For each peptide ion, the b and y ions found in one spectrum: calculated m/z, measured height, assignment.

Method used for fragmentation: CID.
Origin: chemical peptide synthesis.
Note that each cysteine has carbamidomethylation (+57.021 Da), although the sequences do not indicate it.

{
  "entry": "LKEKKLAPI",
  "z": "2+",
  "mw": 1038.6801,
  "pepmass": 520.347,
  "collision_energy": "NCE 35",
  "peaks": {"229.15": [85, "y2"],"242.19": [21, "b2"],"300.19": [12, "y3"],"370.76": [2, "b6++"],"371.23": [17, "b3"],"399.76": [1, "y7++"],"406.27": [5, "b7++"],"454.80": [31, "b8++"],"463.81": [94, "y8++"],"499.32": [11, "b4"],"541.37": [15, "y5"],"627.42": [8, "b5"],"669.47": [30, "y6"],"740.50": [19, "b6"],"798.51": [76, "y7"],"811.54": [100, "b7"],"908.59": [1, "b8"],"926.60": [4, "y8"]}
}

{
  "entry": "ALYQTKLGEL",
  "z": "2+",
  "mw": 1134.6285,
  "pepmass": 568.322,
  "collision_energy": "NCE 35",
  "peaks": {"261.14": [16, "y2"],"318.17": [18, "y3"],"409.74": [3, "b7++"],"431.25": [18, "y4"],"438.25": [60, "b8++"],"476.25": [2, "b4"],"502.77": [4, "b9++"],"559.34": [43, "y5"],"705.39": [27, "b6"],"818.48": [86, "b7"],"875.50": [100, "b8"],"1004.54": [1, "b9"]}
}

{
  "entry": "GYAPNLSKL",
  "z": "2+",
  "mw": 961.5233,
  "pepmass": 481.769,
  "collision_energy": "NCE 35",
  "peaks": {"221.09": [47, "b2"],"260.20": [13, "y2"],"292.13": [50, "b3"],"336.21": [18, "y6++"],"347.23": [12, "y3"],"371.73": [42, "y7++"],"389.18": [2, "b4"],"416.22": [28, "b8++"],"453.26": [2, "y8++"],"460.31": [7, "y4"],"503.22": [1, "b5"],"574.36": [2, "y5"],"616.31": [13, "b6"],"671.41": [100, "y6"],"703.34": [17, "b7"],"742.45": [48, "y7"],"831.44": [25, "b8"]}
}

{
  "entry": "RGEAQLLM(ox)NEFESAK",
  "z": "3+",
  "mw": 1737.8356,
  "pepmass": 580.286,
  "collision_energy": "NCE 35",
  "peaks": {"218.15": [4, "y2"],"271.64": [6, "b5++"],"305.18": [22, "y3"],"328.18": [30, "b6++"],"343.17": [2, "b3"],"355.67": [1, "y6++"],"384.72": [56, "b7++"],"412.69": [12, "y7++"],"414.21": [7, "b4"],"434.22": [12, "y4"],"458.24": [46, "b8++"],"486.21": [36, "y8++"],"515.26": [15, "b9++"],"542.27": [72, "b5"],"599.29": [16, "y10++"],"653.32": [16, "b11++"],"655.35": [100, "b6"],"663.32": [2, "y11++"],"698.84": [3, "y12++"],"710.34": [12, "y6"],"717.84": [34, "b12++"],"761.35": [11, "b13++"],"763.36": [3, "y13++"],"768.44": [39, "b7"],"796.87": [14, "b14++"],"824.38": [43, "y7"],"915.47": [15, "b8"],"971.41": [72, "y8"],"1029.51": [2, "b9"],"1084.50": [9, "y9"],"1197.58": [2, "y10"]}
}

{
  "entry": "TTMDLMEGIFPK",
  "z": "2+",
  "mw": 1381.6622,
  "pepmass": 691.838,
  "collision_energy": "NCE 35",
  "peaks": {"203.10": [3, "b2"],"244.17": [31, "y2"],"334.14": [6, "b3"],"345.69": [3, "y6++"],"391.23": [100, "y3"],"411.21": [5, "y7++"],"449.17": [16, "b4"],"467.76": [2, "y8++"],"504.32": [13, "y4"],"525.27": [2, "y9++"],"561.34": [62, "y5"],"562.25": [26, "b5"],"590.79": [37, "y10++"],"641.31": [12, "y11++"],"821.42": [67, "y7"],"822.34": [32, "b7"],"879.36": [22, "b8"],"934.51": [23, "y8"],"992.44": [77, "b9"],"1049.53": [41, "y9"],"1139.51": [58, "b10"],"1180.57": [38, "y10"],"1236.56": [16, "b11"]}
}

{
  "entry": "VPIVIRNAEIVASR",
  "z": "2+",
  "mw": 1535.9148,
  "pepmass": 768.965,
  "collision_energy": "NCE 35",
  "peaks": {"310.21": [21, "b3"],"333.19": [8, "y3"],"396.76": [3, "b7++"],"409.28": [10, "b4"],"432.26": [13, "y4"],"496.80": [15, "b9++"],"508.29": [8, "y9++"],"522.36": [8, "b5"],"545.34": [85, "y5"],"553.34": [15, "b10++"],"564.83": [8, "y10++"],"602.87": [5, "b11++"],"614.36": [10, "y11++"],"638.39": [8, "b12++"],"670.90": [8, "y12++"],"674.38": [15, "y6"],"678.47": [21, "b6"],"681.91": [3, "b13++"],"719.43": [85, "y13++"],"745.42": [36, "y7"],"792.51": [5, "b7"],"859.46": [62, "y8"],"863.55": [10, "b8"],"992.59": [100, "b9"],"1015.56": [15, "y9"],"1105.67": [33, "b10"],"1204.74": [33, "b11"],"1275.78": [23, "b12"],"1362.81": [26, "b13"]}
}

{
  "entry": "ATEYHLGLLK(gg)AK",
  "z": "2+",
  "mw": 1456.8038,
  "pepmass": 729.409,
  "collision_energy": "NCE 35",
  "peaks": {"218.15": [3, "y2"],"302.13": [3, "b3"],"358.17": [2, "b6++"],"372.24": [4, "y6++"],"386.68": [2, "b7++"],"428.78": [2, "y7++"],"443.23": [1, "b8++"],"460.29": [25, "y3"],"465.20": [3, "b4"],"497.31": [26, "y8++"],"499.77": [3, "b9++"],"573.37": [25, "y4"],"578.85": [37, "y9++"],"602.26": [28, "b5"],"620.84": [3, "b10++"],"643.37": [13, "y10++"],"656.36": [6, "b11++"],"686.46": [17, "y5"],"693.89": [11, "y11++"],"715.34": [47, "b6"],"743.48": [100, "y6"],"772.36": [8, "b7"],"856.56": [70, "y7"],"885.45": [19, "b8"],"993.62": [42, "y8"],"998.53": [22, "b9"],"1156.68": [9, "y9"],"1240.67": [15, "b10"],"1285.73": [3, "y10"],"1311.71": [11, "b11"]}
}

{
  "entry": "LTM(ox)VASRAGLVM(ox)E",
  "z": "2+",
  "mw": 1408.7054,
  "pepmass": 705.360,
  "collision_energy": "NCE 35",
  "peaks": {"295.10": [41, "y2"],"362.17": [5, "b3"],"394.16": [25, "y3"],"452.24": [1, "b9++"],"461.24": [4, "b4"],"507.25": [9, "y4"],"508.78": [3, "b10++"],"524.78": [2, "y10++"],"532.28": [11, "b5"],"558.32": [10, "b11++"],"564.27": [18, "y5"],"598.29": [22, "y11++"],"619.31": [8, "b6"],"631.83": [60, "b12++"],"635.31": [22, "y6"],"648.82": [13, "y12++"],"775.41": [24, "b7"],"791.41": [14, "y7"],"846.45": [29, "b8"],"878.44": [28, "y8"],"903.47": [14, "b9"],"949.48": [23, "y9"],"1016.56": [49, "b10"],"1048.55": [11, "y10"],"1115.62": [100, "b11"],"1195.58": [2, "y11"]}
}